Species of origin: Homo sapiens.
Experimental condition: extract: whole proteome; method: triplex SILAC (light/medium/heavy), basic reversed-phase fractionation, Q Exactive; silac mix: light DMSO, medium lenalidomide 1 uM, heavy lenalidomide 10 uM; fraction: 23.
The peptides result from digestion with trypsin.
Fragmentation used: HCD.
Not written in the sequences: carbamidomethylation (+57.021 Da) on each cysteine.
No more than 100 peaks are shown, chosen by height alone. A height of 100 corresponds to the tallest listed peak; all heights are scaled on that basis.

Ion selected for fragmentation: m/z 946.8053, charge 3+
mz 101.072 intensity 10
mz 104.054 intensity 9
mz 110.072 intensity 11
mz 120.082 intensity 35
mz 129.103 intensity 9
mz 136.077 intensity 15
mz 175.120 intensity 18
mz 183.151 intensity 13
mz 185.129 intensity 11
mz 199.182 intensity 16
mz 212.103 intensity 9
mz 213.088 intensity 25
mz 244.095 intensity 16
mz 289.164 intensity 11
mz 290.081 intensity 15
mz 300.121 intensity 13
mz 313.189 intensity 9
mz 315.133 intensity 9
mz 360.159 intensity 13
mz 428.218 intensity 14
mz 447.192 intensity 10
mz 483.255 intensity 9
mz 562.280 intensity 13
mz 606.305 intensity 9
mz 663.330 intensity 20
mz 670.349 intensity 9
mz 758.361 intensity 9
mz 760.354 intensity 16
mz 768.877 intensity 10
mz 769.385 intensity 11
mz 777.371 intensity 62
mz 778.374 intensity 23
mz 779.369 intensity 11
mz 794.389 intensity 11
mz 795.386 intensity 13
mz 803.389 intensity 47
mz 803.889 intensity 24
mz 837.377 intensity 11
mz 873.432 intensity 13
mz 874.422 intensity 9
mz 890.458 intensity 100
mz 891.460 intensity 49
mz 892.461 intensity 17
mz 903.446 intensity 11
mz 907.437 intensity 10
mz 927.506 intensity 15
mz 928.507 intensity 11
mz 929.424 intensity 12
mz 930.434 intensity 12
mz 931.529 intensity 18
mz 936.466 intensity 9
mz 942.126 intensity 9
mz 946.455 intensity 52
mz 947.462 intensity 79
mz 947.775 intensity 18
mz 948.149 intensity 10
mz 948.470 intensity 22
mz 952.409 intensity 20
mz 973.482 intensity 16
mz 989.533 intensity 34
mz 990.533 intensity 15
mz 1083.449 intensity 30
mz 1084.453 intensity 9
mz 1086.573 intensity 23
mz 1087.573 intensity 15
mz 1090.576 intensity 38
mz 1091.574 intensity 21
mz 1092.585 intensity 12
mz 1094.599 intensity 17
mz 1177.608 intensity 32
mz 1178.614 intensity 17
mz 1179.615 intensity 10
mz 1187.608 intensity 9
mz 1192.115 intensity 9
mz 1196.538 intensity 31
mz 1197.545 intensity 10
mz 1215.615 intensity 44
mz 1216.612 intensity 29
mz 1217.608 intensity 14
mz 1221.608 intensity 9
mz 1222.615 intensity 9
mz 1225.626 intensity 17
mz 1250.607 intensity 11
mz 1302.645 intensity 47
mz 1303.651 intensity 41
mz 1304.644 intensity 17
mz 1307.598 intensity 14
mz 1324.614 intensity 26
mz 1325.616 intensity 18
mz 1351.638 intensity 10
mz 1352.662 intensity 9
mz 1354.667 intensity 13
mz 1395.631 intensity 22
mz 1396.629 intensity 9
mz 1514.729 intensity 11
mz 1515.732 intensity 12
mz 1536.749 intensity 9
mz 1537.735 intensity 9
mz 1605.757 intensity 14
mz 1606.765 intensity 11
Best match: LLNETRDMLESPDFSTVLNTCLNR
Posterior probability: 99%
PTMs: only the fixed ones
Elemental formula: C119H196N34O42S2
Matched intensity: 55%
Bond coverage: 14 of 23
Protein: Peroxisomal biogenesis factor 3 (PEX3, P56589)
Location: 263-286
Species: Homo sapiens
Neutral mass: 2837.394 Da
Order not fixed by the main ion series: L1-M8, P12-D13, C21-L22
Annotation: imm(M) (104.054) | imm(F) (120.082) | y1 (175.120) | a2 (199.182) | PD internal (213.088) | NE internal (244.095) | y2 (289.164) | SPD internal (300.121) | DML internal (360.159) | SPDF internal (447.192) | y4 (562.280) | y5 (663.330) | y6-17 (760.354) | y13^2+ (768.877) | y13^2+ isotope (769.385) | y6 (777.371) | y6 isotope (778.374) | y14-18^2+ (803.389) | y14-18^2+ isotope (803.889) | y7-17 (873.432) | y7 (890.458) | y7 isotope (891.460) | y7 2nd isotope (892.461) | b8 (973.482) | y8 (989.533) | y8 isotope (990.533) | b9 (1086.573) | b9 isotope (1087.573) | y9 (1090.576) | y9 isotope (1091.574) | y9 2nd isotope (1092.585) | y10 (1177.608) | y10 isotope (1178.614) | y10 2nd isotope (1179.615) | b10 (1215.615) | b10 isotope (1216.612) | b10 2nd isotope (1217.608) | b11 (1302.645) | b11 isotope (1303.651) | b11 2nd isotope (1304.644) | b13 (1514.729) | b13 isotope (1515.732) | y13 (1536.749)